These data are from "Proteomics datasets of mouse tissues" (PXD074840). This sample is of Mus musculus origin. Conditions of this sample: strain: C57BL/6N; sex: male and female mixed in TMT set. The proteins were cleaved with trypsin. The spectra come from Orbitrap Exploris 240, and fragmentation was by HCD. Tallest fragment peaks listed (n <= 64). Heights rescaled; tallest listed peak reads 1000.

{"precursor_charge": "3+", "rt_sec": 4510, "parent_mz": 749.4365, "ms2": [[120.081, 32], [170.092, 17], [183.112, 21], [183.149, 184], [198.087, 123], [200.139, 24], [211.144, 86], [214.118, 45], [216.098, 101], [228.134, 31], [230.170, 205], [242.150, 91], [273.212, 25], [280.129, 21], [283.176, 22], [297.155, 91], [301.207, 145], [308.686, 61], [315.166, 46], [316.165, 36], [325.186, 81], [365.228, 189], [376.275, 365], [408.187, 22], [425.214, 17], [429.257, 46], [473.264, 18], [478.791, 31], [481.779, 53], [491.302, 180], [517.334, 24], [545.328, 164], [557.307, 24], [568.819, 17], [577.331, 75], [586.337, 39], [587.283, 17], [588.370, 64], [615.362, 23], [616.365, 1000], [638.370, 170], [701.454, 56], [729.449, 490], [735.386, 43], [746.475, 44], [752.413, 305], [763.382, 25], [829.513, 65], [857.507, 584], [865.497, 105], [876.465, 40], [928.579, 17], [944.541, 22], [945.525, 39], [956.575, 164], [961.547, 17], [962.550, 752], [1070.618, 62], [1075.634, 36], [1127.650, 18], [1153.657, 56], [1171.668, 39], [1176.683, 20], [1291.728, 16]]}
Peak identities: [(616.365, "b(4)+"), (962.550, "y(6)+"), (857.507, "b(6)+"), (729.449, "b(5)+"), (376.275, "y(1)+"), (752.413, "y(4)+"), (230.170, "cleaved tag"), (183.149, "LP-CO internal"), (491.302, "y(2)+"), (638.370, "y(3)+"), (545.328, "b(3)+"), (956.575, "b(7)+"), (301.207, "b(1)+"), (198.087, "NT-H2O internal"), (865.497, "y(5)+"), (216.098, "NT internal"), (242.150, "LQ internal"), (297.155, "VNT-H2O internal"), (211.144, "LP internal"), (325.186, "PLN internal"), (829.513, "a(6)+"), (588.370, "a(4)+"), (1070.618, "b(8)+"), (1153.657, "b(9)-H2O+"), (701.454, "a(5)+"), (481.779, "y(6)++"), (315.166, "VNT internal"), (214.118, "VN internal"), (735.386, "y(4)-NH3+"), (945.525, "y(6)-NH3+"), (1171.668, "b(9)+"), (316.165, "PFA internal"), (1075.634, "y(7)+"), (120.081, "imm. F"), (228.134, "QV internal"), (273.212, "a(1)+"), (200.139, "QV-CO internal"), (517.334, "a(3)+"), (557.307, "PFALQ internal"), (944.541, "y(6)-H2O+"), (1176.683, "y(8)+"), (473.264, "y(6)-NH3++"), (928.579, "a(7)+"), (587.283, "PLNFD internal")]
Shortlist:
* [TMT6plex]-APFALQVNTLPLNFDK[TMT6plex], 99%
Elemental formula: C100[13C]8H170N22[15N]2O27
Monoisotopic mass: 2245.2876 Da
Precursor mass error: +0.0 ppm
Share of listed intensity explained: 89%
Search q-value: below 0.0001
From protein: Pregnancy zone protein (Pzp, Q61838)
Position in protein: 1358-1373
Organism: Mus musculus
Measured neutral mass: 2245.288 Da
Residues the ladder does not order: P2-F3